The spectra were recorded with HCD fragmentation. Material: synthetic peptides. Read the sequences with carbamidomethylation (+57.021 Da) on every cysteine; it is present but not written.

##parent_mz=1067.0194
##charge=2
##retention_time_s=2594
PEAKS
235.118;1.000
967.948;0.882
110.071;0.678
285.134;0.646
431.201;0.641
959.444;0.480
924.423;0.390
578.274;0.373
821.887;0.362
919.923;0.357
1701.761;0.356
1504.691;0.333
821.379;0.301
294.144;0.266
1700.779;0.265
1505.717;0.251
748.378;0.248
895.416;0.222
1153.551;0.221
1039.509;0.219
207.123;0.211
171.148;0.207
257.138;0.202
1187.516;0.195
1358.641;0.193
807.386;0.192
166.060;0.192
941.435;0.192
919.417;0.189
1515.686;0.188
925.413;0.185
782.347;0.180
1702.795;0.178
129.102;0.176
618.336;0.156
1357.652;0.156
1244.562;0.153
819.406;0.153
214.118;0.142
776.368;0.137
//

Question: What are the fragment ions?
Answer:
294.144	y2 +FQ
431.201	y3 +H
578.274	y4 +F
748.378	y6 +GI
819.406	y7 +A
1039.509	y9 +GY
1153.551	y10 +N
1515.686	y13 +SFQ
1700.779	y15 +GQ
919.417	y16^2 +H
967.948	y17^2 +P
618.336	b6
959.444	y17-NH3^2
171.148	a2
207.123	internal PH-CO
235.118	internal PH
257.138	internal FH-CO
285.134	internal FH
110.071	H immonium
919.923	y16^2 isotope

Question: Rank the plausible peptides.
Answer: {"VVPHGQSFQNGYAGIFHFQ": "confident"}

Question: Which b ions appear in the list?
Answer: b6.

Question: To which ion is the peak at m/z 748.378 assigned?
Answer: The peak at m/z 748.378 is y6: the last 6 residues (GIFHFQ), charge 1+.